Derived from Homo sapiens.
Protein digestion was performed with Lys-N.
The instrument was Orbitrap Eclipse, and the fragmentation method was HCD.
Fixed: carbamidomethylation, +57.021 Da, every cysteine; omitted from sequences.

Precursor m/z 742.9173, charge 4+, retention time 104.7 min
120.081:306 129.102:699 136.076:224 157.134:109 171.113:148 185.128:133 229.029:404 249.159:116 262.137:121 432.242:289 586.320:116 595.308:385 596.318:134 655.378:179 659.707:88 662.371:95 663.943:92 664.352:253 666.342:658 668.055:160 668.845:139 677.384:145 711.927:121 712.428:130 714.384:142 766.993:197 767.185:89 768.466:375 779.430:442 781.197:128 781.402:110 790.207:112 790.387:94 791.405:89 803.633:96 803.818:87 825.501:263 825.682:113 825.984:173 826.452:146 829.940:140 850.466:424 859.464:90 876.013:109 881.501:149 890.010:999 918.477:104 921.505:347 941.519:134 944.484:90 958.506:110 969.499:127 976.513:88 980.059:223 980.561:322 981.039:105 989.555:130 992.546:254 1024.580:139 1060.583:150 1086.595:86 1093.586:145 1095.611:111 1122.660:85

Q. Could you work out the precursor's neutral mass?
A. Neutral mass: 2967.640 Da; formula: (m/z − 1.00728) × 4.

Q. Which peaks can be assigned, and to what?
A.
y1-H2O: 129.102
Y immonium: 136.076
IA-CO internal: 157.134
GL internal: 171.113
IA internal: 185.128
y2: 262.137
y4: 432.242
b6: 586.320
y5: 595.308
b13++: 655.378
b19+++: 659.707
y6: 666.342
b14++: 711.927
b14++ M+1: 712.428
b8: 714.384
b15++: 768.466
y7: 779.430
b16++: 825.501
y8: 850.466
b17-NH3++: 881.501
b17++: 890.010
y9: 921.505
b10: 941.519
b19-H2O++: 980.059
b19-NH3++: 980.561
y10: 992.546
b20++: 1024.580
b22-H2O++: 1086.595
y11: 1093.586
b22++: 1095.611

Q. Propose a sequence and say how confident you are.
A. KDAGTIAGLNVLRIINEPTAAAIAYGLDK (prob. 99%)

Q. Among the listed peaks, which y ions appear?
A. y2, y4, y5, y6, y7, y8, y9, y10 and y11.

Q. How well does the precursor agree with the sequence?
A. Theoretical m/z = 742.9171, thus error = +0.3 ppm.

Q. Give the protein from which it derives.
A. Heat shock cognate 71 kDa protein (HSPA8, P11142), residues 159 to 187.